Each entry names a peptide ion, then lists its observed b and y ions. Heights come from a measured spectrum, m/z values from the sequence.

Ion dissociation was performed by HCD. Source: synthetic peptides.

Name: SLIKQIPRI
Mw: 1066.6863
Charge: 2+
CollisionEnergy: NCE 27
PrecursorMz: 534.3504
data:
- mass: 132.102
  int: 316
  ion: "y1"
- mass: 201.123
  int: 4370
  ion: "b2"
- mass: 288.203
  int: 227
  ion: "y2"
- mass: 314.207
  int: 1427
  ion: "b3"
- mass: 377.750
  int: 4523
  ion: "y6^2+"
- mass: 385.256
  int: 2998
  ion: "y3"
- mass: 434.292
  int: 5341
  ion: "y7^2+"
- mass: 442.302
  int: 394
  ion: "b4"
- mass: 468.803
  int: 972
  ion: "b8^2+"
- mass: 490.834
  int: 812
  ion: "y8^2+"
- mass: 498.340
  int: 2839
  ion: "y4"
- mass: 570.361
  int: 1080
  ion: "b5"
- mass: 626.398
  int: 9999
  ion: "y5"
- mass: 683.445
  int: 1039
  ion: "b6"
- mass: 754.493
  int: 7514
  ion: "y6"
- mass: 867.577
  int: 3310
  ion: "y7"

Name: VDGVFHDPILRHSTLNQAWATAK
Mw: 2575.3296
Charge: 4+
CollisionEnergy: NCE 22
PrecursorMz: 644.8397
data:
- mass: 147.113
  int: 553
  ion: "y1"
- mass: 215.103
  int: 1865
  ion: "b2"
- mass: 272.124
  int: 551
  ion: "b3"
- mass: 288.661
  int: 622
  ion: "y5^2+"
- mass: 319.198
  int: 403
  ion: "y3"
- mass: 324.179
  int: 327
  ion: "y6^2+"
- mass: 371.193
  int: 336
  ion: "b4"
- mass: 385.677
  int: 274
  ion: "b7^2+"
- mass: 388.208
  int: 551
  ion: "y7^2+"
- mass: 390.235
  int: 1520
  ion: "y4"
- mass: 445.230
  int: 905
  ion: "y8^2+"
- mass: 495.264
  int: 820
  ion: "y13^3+"
- mass: 525.607
  int: 507
  ion: "b14^3+"
- mass: 563.302
  int: 756
  ion: "b15^3+"
- mass: 576.314
  int: 5371
  ion: "y5"
- mass: 595.812
  int: 351
  ion: "y11^2+"
- mass: 601.316
  int: 2832
  ion: "b16^3+"
- mass: 603.004
  int: 3342
  ion: "y16^3+"
- mass: 641.346
  int: 9999
  ion: "y17^3+"
- mass: 644.003
  int: 7748
  ion: "b17^3+"
- mass: 647.351
  int: 4751
  ion: "y6"
- mass: 667.682
  int: 3708
  ion: "b18^3+"
- mass: 687.033
  int: 604
  ion: "y18^3+"
- mass: 736.055
  int: 1843
  ion: "y19^3+"
- mass: 737.383
  int: 508
  ion: "b13^2+"
- mass: 742.392
  int: 3508
  ion: "y13^2+"
- mass: 769.078
  int: 495
  ion: "y20^3+"
- mass: 770.347
  int: 1957
  ion: "b7"
- mass: 775.410
  int: 1539
  ion: "y7"
- mass: 787.907
  int: 903
  ion: "b14^2+"
- mass: 788.085
  int: 3786
  ion: "y21^3+"
- mass: 826.428
  int: 3078
  ion: "y22^3+"
- mass: 844.449
  int: 1567
  ion: "b15^2+"
- mass: 889.453
  int: 1022
  ion: "y8"
- mass: 901.471
  int: 1296
  ion: "b16^2+"
- mass: 1001.019
  int: 489
  ion: "b18^2+"

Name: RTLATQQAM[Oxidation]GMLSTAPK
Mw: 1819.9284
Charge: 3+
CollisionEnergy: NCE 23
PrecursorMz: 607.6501
data:
- mass: 147.113
  int: 5117
  ion: "y1"
- mass: 244.166
  int: 3152
  ion: "y2"
- mass: 315.203
  int: 1286
  ion: "y3"
- mass: 336.195
  int: 1432
  ion: "b6^2+"
- mass: 400.225
  int: 3642
  ion: "b7^2+"
- mass: 416.250
  int: 1457
  ion: "y4"
- mass: 435.743
  int: 7089
  ion: "b8^2+"
- mass: 442.277
  int: 2148
  ion: "b4"
- mass: 476.236
  int: 2605
  ion: "y9^2+"
- mass: 503.282
  int: 3205
  ion: "y5"
- mass: 509.261
  int: 4143
  ion: "b9^2+"
- mass: 511.754
  int: 2583
  ion: "y10^2+"
- mass: 537.772
  int: 3081
  ion: "b10^2+"
- mass: 543.325
  int: 3071
  ion: "b5"
- mass: 575.783
  int: 1324
  ion: "y11^2+"
- mass: 616.366
  int: 4636
  ion: "y6"
- mass: 671.383
  int: 4975
  ion: "b6"
- mass: 690.336
  int: 3191
  ion: "y13^2+"
- mass: 747.407
  int: 3913
  ion: "y7"
- mass: 789.392
  int: 2971
  ion: "b15^2+"
- mass: 799.442
  int: 3388
  ion: "b7"
- mass: 804.428
  int: 9999
  ion: "y8"
- mass: 870.479
  int: 2654
  ion: "b8"
- mass: 951.464
  int: 6171
  ion: "y9"
- mass: 1022.501
  int: 2820
  ion: "y10"

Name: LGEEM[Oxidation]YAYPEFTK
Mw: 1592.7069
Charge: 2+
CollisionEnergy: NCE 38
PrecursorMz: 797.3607
data:
- mass: 147.113
  int: 1515
  ion: "y1"
- mass: 171.113
  int: 2138
  ion: "b2"
- mass: 248.160
  int: 2496
  ion: "y2"
- mass: 300.155
  int: 1070
  ion: "b3"
- mass: 395.229
  int: 3667
  ion: "y3"
- mass: 524.271
  int: 797
  ion: "y4"
- mass: 576.233
  int: 299
  ion: "b5"
- mass: 621.324
  int: 9999
  ion: "y5"
- mass: 784.388
  int: 2464
  ion: "y6"
- mass: 855.425
  int: 1400
  ion: "y7"
- mass: 1018.488
  int: 1230
  ion: "y8"
- mass: 1165.523
  int: 166
  ion: "y9"

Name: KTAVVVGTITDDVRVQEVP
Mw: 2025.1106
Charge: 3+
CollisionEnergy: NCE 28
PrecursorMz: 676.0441
data:
- mass: 116.071
  int: 9608
  ion: "y1"
- mass: 215.139
  int: 920
  ion: "y2"
- mass: 400.255
  int: 594
  ion: "b4"
- mass: 472.240
  int: 375
  ion: "y4"
- mass: 485.800
  int: 334
  ion: "b10^2+"
- mass: 499.324
  int: 1582
  ion: "b5"
- mass: 598.392
  int: 1371
  ion: "b6"
- mass: 728.412
  int: 695
  ion: "b14^2+"
- mass: 756.461
  int: 1211
  ion: "b8"
- mass: 777.946
  int: 707
  ion: "b15^2+"
- mass: 841.975
  int: 1221
  ion: "b16^2+"
- mass: 869.545
  int: 482
  ion: "b9"
- mass: 906.497
  int: 9999
  ion: "b17^2+"
- mass: 956.031
  int: 6889
  ion: "b18^2+"
- mass: 1056.532
  int: 509
  ion: "y9"
- mass: 1157.580
  int: 335
  ion: "y10"
- mass: 1200.647
  int: 404
  ion: "b12"

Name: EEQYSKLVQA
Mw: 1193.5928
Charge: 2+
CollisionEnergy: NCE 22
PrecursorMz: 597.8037
data:
- mass: 218.114
  int: 9999
  ion: "y2"
- mass: 259.092
  int: 2191
  ion: "b2"
- mass: 317.182
  int: 1413
  ion: "y3"
- mass: 387.151
  int: 2248
  ion: "b3"
- mass: 430.266
  int: 404
  ion: "y4"
- mass: 468.761
  int: 2900
  ion: "y8^2+"
- mass: 489.251
  int: 973
  ion: "b8^2+"
- mass: 533.282
  int: 402
  ion: "y9^2+"
- mass: 550.214
  int: 998
  ion: "b4"
- mass: 553.280
  int: 4660
  ion: "b9^2+"
- mass: 558.361
  int: 1568
  ion: "y5"
- mass: 637.246
  int: 614
  ion: "b5"
- mass: 645.393
  int: 5375
  ion: "y6"
- mass: 765.341
  int: 324
  ion: "b6"
- mass: 808.456
  int: 6127
  ion: "y7"
- mass: 878.425
  int: 1726
  ion: "b7"
- mass: 936.515
  int: 2966
  ion: "y8"
- mass: 977.494
  int: 8959
  ion: "b8"
- mass: 1105.552
  int: 144
  ion: "b9"

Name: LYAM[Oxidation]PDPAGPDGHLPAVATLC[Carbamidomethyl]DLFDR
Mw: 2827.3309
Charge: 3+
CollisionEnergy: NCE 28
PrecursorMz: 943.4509
data:
- mass: 175.119
  int: 919
  ion: "y1"
- mass: 277.155
  int: 2907
  ion: "b2"
- mass: 290.146
  int: 139
  ion: "y2"
- mass: 348.192
  int: 6796
  ion: "b3"
- mass: 437.214
  int: 199
  ion: "y3"
- mass: 495.227
  int: 5912
  ion: "b4"
- mass: 520.247
  int: 255
  ion: "y8^2+"
- mass: 550.298
  int: 788
  ion: "y4"
- mass: 592.280
  int: 107
  ion: "b5"
- mass: 665.325
  int: 260
  ion: "y5"
- mass: 669.793
  int: 1621
  ion: "b13^2+"
- mass: 689.345
  int: 1987
  ion: "y12^2+"
- mass: 707.307
  int: 933
  ion: "b6"
- mass: 726.335
  int: 1398
  ion: "b14^2+"
- mass: 745.887
  int: 313
  ion: "y13^2+"
- mass: 810.380
  int: 279
  ion: "b16^2+"
- mass: 814.417
  int: 129
  ion: "y14^2+"
- mass: 825.356
  int: 926
  ion: "y6"
- mass: 842.927
  int: 369
  ion: "y15^2+"
- mass: 859.914
  int: 276
  ion: "b17^2+"
- mass: 875.397
  int: 290
  ion: "b8"
- mass: 895.433
  int: 300
  ion: "b18^2+"
- mass: 900.441
  int: 110
  ion: "y16^2+"
- mass: 932.418
  int: 204
  ion: "b9"
- mass: 938.440
  int: 815
  ion: "y7"
- mass: 948.967
  int: 396
  ion: "y17^2+"
- mass: 977.478
  int: 1109
  ion: "y18^2+"
- mass: 1012.997
  int: 252
  ion: "y19^2+"
- mass: 1039.488
  int: 1073
  ion: "y8"
- mass: 1061.523
  int: 6874
  ion: "y20^2+"
- mass: 1110.525
  int: 1461
  ion: "y9"
- mass: 1119.036
  int: 291
  ion: "y21^2+"
- mass: 1144.498
  int: 153
  ion: "b11"
- mass: 1167.563
  int: 9999
  ion: "y22^2+"
- mass: 1209.593
  int: 684
  ion: "y10"
- mass: 1241.080
  int: 560
  ion: "y23^2+"
- mass: 1276.599
  int: 1315
  ion: "y24^2+"
- mass: 1280.630
  int: 186
  ion: "y11"
- mass: 1338.578
  int: 260
  ion: "b13"
- mass: 1377.683
  int: 5117
  ion: "y12"
- mass: 1451.662
  int: 415
  ion: "b14"
- mass: 1490.767
  int: 417
  ion: "y13"
- mass: 1684.848
  int: 189
  ion: "y15"

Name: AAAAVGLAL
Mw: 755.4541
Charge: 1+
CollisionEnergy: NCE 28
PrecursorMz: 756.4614
data:
- mass: 203.139
  int: 1326
  ion: "y2"
- mass: 214.119
  int: 2732
  ion: "b3"
- mass: 285.156
  int: 9330
  ion: "b4"
- mass: 384.224
  int: 7582
  ion: "b5"
- mass: 441.246
  int: 8183
  ion: "b6"
- mass: 472.313
  int: 2793
  ion: "y5"
- mass: 554.330
  int: 9999
  ion: "b7"

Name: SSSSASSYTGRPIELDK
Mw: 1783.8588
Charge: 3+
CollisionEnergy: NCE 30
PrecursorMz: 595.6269
data:
- mass: 147.113
  int: 1708
  ion: "y1"
- mass: 175.071
  int: 4133
  ion: "b2"
- mass: 262.103
  int: 122
  ion: "b3"
- mass: 262.140
  int: 1417
  ion: "y2"
- mass: 375.224
  int: 1028
  ion: "y3"
- mass: 420.173
  int: 152
  ion: "b5"
- mass: 464.267
  int: 339
  ion: "y8^2+"
- mass: 504.266
  int: 473
  ion: "y4"
- mass: 514.790
  int: 712
  ion: "y9^2+"
- mass: 596.322
  int: 3557
  ion: "y10^2+"
- mass: 639.838
  int: 2607
  ion: "y11^2+"
- mass: 683.354
  int: 9999
  ion: "y12^2+"
- mass: 714.403
  int: 715
  ion: "y6"
- mass: 718.873
  int: 6210
  ion: "y13^2+"
- mass: 762.389
  int: 6606
  ion: "y14^2+"
- mass: 805.905
  int: 9027
  ion: "y15^2+"
- mass: 849.421
  int: 811
  ion: "y16^2+"
- mass: 927.526
  int: 407
  ion: "y8"
- mass: 1028.573
  int: 691
  ion: "y9"
- mass: 1191.637
  int: 375
  ion: "y10"
- mass: 1278.669
  int: 211
  ion: "y11"
- mass: 1365.701
  int: 241
  ion: "y12"

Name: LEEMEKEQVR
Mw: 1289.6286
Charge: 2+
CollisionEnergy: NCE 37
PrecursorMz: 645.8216
data:
- mass: 175.119
  int: 4631
  ion: "y1"
- mass: 243.134
  int: 9999
  ion: "b2"
- mass: 274.187
  int: 1473
  ion: "y2"
- mass: 330.195
  int: 1198
  ion: "y5^2+"
- mass: 372.177
  int: 4152
  ion: "b3"
- mass: 394.717
  int: 539
  ion: "y6^2+"
- mass: 402.246
  int: 3803
  ion: "y3"
- mass: 460.237
  int: 2060
  ion: "y7^2+"
- mass: 503.217
  int: 173
  ion: "b4"
- mass: 524.758
  int: 1754
  ion: "y8^2+"
- mass: 531.289
  int: 6547
  ion: "y4"
- mass: 589.280
  int: 1831
  ion: "y9^2+"
- mass: 659.383
  int: 9481
  ion: "y5"
- mass: 788.426
  int: 9789
  ion: "y6"
- mass: 919.467
  int: 8139
  ion: "y7"
- mass: 1048.509
  int: 9438
  ion: "y8"
- mass: 1177.552
  int: 2179
  ion: "y9"